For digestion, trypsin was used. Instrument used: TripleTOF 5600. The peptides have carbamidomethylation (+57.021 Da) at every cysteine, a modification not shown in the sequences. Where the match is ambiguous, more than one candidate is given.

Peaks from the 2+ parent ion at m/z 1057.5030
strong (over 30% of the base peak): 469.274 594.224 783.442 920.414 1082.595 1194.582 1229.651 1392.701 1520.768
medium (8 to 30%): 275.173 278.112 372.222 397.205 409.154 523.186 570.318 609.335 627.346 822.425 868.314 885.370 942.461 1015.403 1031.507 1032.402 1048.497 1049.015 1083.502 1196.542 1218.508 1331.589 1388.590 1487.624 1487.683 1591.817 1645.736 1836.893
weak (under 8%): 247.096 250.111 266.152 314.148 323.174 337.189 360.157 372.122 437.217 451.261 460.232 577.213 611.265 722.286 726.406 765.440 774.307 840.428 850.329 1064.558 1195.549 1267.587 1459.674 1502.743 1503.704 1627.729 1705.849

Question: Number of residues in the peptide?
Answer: 19 residues long.

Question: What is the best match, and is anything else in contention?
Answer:
* NYMNAQYFGEIGVGTPPQK (99%)

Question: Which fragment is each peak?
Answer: 275.173 y2, 372.222 y3, 469.274 y4, 570.318 y5, 627.346 y6, 726.406 y7, 783.442 y8, 1082.595 y11, 1229.651 y12, 1392.701 y13, 1520.768 y14, 1591.817 y15, 1705.849 y16, 1836.893 y17, 278.112 b2, 409.154 b3, 594.224 b5, 722.286 b6, 885.370 b7, 1218.508 b10, 1331.589 b11, 1388.590 b12, 1487.683 b13, 1645.736 b15, 609.335 y6-H2O, 765.440 y8-H2O, 1064.558 y11-H2O, 1502.743 y14-H2O, 577.213 b5-NH3, 868.314 b7-NH3, 1015.403 b8-NH3, 1627.729 b15-H2O, 1459.674 a13, 1048.497 precursor-H2O^2+, 314.148 internal NAQ

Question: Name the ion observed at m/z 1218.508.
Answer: The peak at m/z 1218.508 is assigned to b10, which represents the first 10 residues (NYMNAQYFGE), charge 1+.